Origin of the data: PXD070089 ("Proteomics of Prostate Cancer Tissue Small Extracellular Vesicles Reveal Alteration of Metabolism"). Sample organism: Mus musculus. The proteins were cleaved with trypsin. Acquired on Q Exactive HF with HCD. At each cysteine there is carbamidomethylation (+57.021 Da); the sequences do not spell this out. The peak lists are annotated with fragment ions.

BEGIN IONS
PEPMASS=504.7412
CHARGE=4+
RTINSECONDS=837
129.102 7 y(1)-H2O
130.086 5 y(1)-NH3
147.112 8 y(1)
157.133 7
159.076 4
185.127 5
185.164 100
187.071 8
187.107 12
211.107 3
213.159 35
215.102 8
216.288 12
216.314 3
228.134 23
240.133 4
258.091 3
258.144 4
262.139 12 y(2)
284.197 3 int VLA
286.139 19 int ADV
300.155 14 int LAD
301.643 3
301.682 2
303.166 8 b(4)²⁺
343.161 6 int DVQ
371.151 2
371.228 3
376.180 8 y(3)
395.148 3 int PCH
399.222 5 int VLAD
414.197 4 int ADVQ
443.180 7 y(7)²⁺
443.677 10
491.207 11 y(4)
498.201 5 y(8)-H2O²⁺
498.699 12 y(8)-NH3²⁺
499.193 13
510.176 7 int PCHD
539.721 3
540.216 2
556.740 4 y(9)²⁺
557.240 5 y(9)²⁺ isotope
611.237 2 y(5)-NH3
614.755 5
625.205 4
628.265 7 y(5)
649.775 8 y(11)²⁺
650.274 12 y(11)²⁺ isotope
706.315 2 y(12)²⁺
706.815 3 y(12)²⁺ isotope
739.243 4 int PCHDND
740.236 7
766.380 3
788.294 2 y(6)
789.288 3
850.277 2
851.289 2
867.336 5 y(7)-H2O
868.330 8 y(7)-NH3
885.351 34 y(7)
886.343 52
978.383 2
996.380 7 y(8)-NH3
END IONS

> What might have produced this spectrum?
1) WYRVLADVQPCHDNDK, 99%

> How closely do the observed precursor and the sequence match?
The calculated m/z is 504.7403, so the error is +1.9 ppm.